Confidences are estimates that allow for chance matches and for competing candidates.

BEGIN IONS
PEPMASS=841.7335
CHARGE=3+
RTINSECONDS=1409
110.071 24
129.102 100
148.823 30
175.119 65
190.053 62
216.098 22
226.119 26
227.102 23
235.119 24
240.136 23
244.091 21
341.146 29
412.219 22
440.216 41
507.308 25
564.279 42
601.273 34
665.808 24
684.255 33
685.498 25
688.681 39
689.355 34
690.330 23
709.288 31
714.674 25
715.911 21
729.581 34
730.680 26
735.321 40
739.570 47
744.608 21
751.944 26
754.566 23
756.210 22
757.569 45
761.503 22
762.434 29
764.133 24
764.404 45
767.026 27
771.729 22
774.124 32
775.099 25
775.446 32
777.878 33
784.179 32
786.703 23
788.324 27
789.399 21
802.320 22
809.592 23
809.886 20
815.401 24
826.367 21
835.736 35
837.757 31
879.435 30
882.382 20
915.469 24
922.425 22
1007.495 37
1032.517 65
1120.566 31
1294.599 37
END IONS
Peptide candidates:
* ESQDPHSIHDKELQDQEFGKR (prob. 99%)
Chemical formula: C106H163N33O39
Monoisotopic mass: 2522.1786 Da
Mass error: +0.0 ppm
Share of listed intensity explained: 26%
Bond coverage: 10 of 20
Protein match: 182 kDa tankyrase-1-binding protein (Tnks1bp1, P58871)
Protein positions: 844-864
Protein's organism: Mus musculus
Stretches of unproven order: E1-D4, P5-H6, S7-I8, H9-D10, K11-E12, Q16-E17, F18-K20
Matched peaks: y1 = 175.119, y17²⁺ = 1032.517, y6 = 764.404, y7²⁺ = 440.216, y8 = 1007.495, precursor-H2O³⁺ = 835.736, y11²⁺ = 689.355, y9 = 1120.566, y7 = 879.435, int QDP = 341.146, y4 = 507.308, imm. H = 110.071, y15²⁺ = 915.469, y13²⁺ = 815.401

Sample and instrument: The sample was prepared from Mus musculus. Sample details: material: keratinocytes; genotype: Cre-inducible TurboID-MAP3K1 transgenic. The peptides result from digestion with trypsin. Tandem mass spectra were obtained on Orbitrap Eclipse by means of HCD fragmentation.